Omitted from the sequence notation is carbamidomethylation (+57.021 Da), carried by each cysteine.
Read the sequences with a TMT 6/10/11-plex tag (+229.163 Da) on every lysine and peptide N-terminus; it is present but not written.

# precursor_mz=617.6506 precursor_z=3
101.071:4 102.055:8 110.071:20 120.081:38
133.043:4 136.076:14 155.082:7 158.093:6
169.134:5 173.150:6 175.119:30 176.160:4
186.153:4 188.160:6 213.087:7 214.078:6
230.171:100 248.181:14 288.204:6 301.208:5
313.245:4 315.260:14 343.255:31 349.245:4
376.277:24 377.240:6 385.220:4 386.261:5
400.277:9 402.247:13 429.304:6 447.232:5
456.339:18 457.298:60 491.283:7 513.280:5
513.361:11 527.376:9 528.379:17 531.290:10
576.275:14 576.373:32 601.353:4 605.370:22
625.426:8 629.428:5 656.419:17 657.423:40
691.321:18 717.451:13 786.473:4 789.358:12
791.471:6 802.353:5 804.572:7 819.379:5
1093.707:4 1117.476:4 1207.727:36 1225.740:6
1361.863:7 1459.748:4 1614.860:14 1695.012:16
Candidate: INFLSNNQCENIR (very high, 99%)
Modified residues: only the fixed ones
Explained intensity: 49%
Bonds covered: 9 of 12
Species: Homo sapiens
Order not shown by the fragments: F3-L4, S5-N7
Annotated peaks:
101.071:4 [imm(Q)] 102.055:8 [imm(E)] 110.071:20 [?] 120.081:38 [imm(F)]
133.043:4 [imm(C(cam))] 136.076:14 [?] 155.082:7 [?] 158.093:6 [y1-17]
169.134:5 [?] 173.150:6 [?] 175.119:30 [y1] 176.160:4 [?]
186.153:4 [?] 188.160:6 [?] 213.087:7 [?] 214.078:6 [?]
230.171:100 [intact tag] 248.181:14 [?] 288.204:6 [y2] 301.208:5 [?]
313.245:4 [?] 315.260:14 [a1] 343.255:31 [b1] 349.245:4 [?]
376.277:24 [?] 377.240:6 [?] 385.220:4 [y3-17] 386.261:5 [?]
400.277:9 [?] 402.247:13 [y3] 429.304:6 [a2] 447.232:5 [?]
456.339:18 [?] 457.298:60 [b2] 491.283:7 [?] 513.280:5 [y4-18]
513.361:11 [?] 527.376:9 [?] 528.379:17 [?] 531.290:10 [y4]
576.275:14 [?] 576.373:32 [a3] 601.353:4 [?] 605.370:22 [?]
625.426:8 [?] 629.428:5 [?] 656.419:17 [?] 657.423:40 [?]
691.321:18 [y5] 717.451:13 [b4] 786.473:4 [b5-18] 789.358:12 [?]
791.471:6 [?] 802.353:5 [y6-17] 804.572:7 [?] 819.379:5 [y6]
1093.707:4 [?] 1117.476:4 [y9-17] 1207.727:36 [?] 1225.740:6 [?]
1361.863:7 [?] 1459.748:4 [?] 1614.860:14 [?] 1695.012:16 [?]

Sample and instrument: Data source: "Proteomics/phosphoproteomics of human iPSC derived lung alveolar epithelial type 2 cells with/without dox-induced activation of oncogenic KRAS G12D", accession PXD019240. The sample was obtained from Homo sapiens. Experimental condition: strain: iPSC line with NKX2-1 GFP and SFTPC tdTomato reporters; material: iPSC-derived alveolar epithelial type 2 cells; genotype: doxycycline-inducible KRAS G12D in AAVS1; extract: whole proteome; tmt mix: doxycycline vs vehicle. enzyme=trypsin. MS/MS acquired on Q Exactive HF-X. Where isotope peaks gave a fragment's charge, it was converted to its singly charged m/z.